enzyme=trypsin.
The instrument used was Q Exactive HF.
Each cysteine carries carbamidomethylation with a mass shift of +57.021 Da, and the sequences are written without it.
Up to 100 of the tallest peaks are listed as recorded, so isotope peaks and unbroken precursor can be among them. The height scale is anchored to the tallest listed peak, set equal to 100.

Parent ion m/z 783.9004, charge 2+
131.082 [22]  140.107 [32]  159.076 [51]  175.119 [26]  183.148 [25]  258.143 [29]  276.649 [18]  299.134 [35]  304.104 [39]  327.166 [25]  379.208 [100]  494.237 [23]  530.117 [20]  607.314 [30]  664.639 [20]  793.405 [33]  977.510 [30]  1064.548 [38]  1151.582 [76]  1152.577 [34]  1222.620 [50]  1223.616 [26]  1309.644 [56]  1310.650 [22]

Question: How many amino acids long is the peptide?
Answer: It has 14 residues.

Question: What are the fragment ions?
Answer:
175.119 y1 +R
379.208 y3 +GF
494.237 y4 +D
607.314 y5 +L
793.405 y6 +W
977.510 y7 +K[+56.0262]
1064.548 y8 +S
1151.582 y9 +S
1222.620 y10 +A
1309.644 y11 +S
159.076 b2 +SA
258.143 b3 +V
327.166 b4-H2O
131.082 a2
1152.577 y9 isotope
1223.616 y10 isotope
1310.650 y11 isotope

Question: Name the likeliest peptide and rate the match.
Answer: SAVSASSK[+56.0262]WLDGFR - 90%

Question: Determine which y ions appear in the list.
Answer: y1, y3, y4, y5, y6, y7, y8, y9, y10 and y11.

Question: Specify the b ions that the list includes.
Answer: b2 and b3.

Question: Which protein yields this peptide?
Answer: Cytochrome b-c1 complex subunit 7 (Uqcrb, Q9D855), residues 5 to 18.